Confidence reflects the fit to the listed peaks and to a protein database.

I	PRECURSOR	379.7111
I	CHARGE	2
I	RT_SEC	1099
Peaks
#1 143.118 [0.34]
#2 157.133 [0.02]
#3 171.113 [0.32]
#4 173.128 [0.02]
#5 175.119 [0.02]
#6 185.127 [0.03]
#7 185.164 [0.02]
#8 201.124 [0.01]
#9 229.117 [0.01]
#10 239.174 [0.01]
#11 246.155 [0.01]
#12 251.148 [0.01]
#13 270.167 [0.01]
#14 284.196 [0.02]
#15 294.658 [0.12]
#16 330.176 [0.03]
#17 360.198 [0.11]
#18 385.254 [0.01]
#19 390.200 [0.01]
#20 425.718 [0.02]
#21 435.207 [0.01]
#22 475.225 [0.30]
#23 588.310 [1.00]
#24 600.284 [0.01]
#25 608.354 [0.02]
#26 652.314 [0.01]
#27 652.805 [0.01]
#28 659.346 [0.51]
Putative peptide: VALDNAR
Conf.: firm
Elemental formula: C31H55N11O11
Precursor error: -0.8 ppm
Order taken from the database: none
Ion assignments:
m/z 588.310: y5
m/z 659.346: y6
m/z 143.118: a2
m/z 171.113: b2
m/z 475.225: y4
m/z 294.658: y5 2+
m/z 360.198: y3
m/z 330.176: y6 2+
m/z 185.127: AL internal
m/z 157.133: AL-CO internal
m/z 284.196: b3
m/z 175.119: y1
m/z 201.124: LD-CO internal
m/z 246.155: y2
m/z 229.117: LD internal

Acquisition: Conditions of this sample: run type: standard. Tandem mass spectra were obtained by HCD. Source: synthetic peptides.